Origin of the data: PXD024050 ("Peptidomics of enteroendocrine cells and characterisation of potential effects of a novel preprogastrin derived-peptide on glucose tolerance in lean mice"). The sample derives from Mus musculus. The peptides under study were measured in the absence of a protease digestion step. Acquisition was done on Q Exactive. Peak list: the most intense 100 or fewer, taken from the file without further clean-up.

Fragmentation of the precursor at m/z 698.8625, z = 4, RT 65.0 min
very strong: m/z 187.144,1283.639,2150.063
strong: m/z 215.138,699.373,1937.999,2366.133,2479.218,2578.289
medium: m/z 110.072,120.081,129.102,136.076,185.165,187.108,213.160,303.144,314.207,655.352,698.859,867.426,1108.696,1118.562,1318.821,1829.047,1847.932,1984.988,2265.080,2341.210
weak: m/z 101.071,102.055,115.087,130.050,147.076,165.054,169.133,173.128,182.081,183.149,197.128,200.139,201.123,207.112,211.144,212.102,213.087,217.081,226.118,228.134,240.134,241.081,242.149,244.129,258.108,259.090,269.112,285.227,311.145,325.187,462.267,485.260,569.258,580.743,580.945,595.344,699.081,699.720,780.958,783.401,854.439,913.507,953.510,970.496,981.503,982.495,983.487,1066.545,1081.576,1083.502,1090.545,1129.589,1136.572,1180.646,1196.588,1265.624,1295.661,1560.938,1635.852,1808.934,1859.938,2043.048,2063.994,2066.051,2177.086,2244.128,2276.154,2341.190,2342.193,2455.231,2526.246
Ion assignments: y2 +HF = 303.144, y9 = 1283.639, y15 = 1937.999, y17 +PD = 2150.063, y18 +D = 2265.080, y19 +T = 2366.133, y20 +L = 2479.218, y21 +V = 2578.289, b2 +TL = 215.138, b3 +V = 314.207, y9-H2O = 1265.624, b2-H2O = 197.128, a2 = 187.144, parent++++ = 698.859, internal LV-CO = 185.165, internal DP = 213.087, internal LV = 213.160, internal TD = 217.081, internal KD = 244.129, immonium E = 102.055, immonium H = 110.072, immonium F = 120.081
Peptide candidates:
1. TLVLTDPDAPSRKDPKFREWHHF	0.90
Mods: none; Mass error: +0.5 ppm; Matched intensity: 54%; Cleavages seen: 8 of 22; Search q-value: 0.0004; Protein: Phosphatidylethanolamine-binding protein 1 (Pebp1, P70296); Observed mass: 2791.421 Da; Order not shown by the fragments: T1-L2, P7-D8, A9-D14, P15-H21, H22-F23